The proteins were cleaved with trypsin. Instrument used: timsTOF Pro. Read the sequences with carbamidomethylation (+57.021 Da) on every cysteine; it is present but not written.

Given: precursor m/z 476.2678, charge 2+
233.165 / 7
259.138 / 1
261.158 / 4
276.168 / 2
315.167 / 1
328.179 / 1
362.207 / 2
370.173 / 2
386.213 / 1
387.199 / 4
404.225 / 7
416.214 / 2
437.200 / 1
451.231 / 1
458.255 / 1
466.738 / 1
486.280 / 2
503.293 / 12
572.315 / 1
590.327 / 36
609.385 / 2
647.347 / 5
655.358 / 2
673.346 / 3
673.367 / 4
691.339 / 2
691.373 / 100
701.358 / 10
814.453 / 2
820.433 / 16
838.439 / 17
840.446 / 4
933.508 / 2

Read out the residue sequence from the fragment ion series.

The 2+ precursor ion, m/z 476.2678, has neutral mass 950.521 Da.

y ions, from the C-terminus, starting at water plus a proton (19.018):
y2 276.168: +257.150 = a gap that could be E + K, or R + T
y3 404.225: +128.057 = Q
y4 503.293: +99.068 = V
y5 590.327: +87.034 = S
y6 691.373: +101.046 = T
y7 838.439: +147.066 = F
From the last y ion to the intact peptide (MH+): 113.09 = L/I

b ions in order from the N-terminus, measured from a proton (1.007):
b2 261.158: +260.151 = a gap that could be F + L/I
b3 362.207: +101.049 = T

These steps get as far as LFTSVQ[gap 257.150], leaving the gaps open. L is written for L/I.

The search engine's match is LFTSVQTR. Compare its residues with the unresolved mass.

- TR: calculated 257.149, observed 257.150
Peptide mass: 950.519 Da (calculated).

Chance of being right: 0.99
Fragment matches: 233.165 -> a2, 259.138 -> y2-NH3, 261.158 -> b2, 276.168 -> y2, 315.167 -> internal SVQ, 362.207 -> b3, 386.213 -> y3-H2O, 387.199 -> y3-NH3, 404.225 -> y3, 416.214 -> internal TSVQ, 503.293 -> y4, 572.315 -> y5-H2O, 590.327 -> y5, 673.367 -> y6-H2O, 691.373 -> y6, 820.433 -> y7-H2O, 838.439 -> y7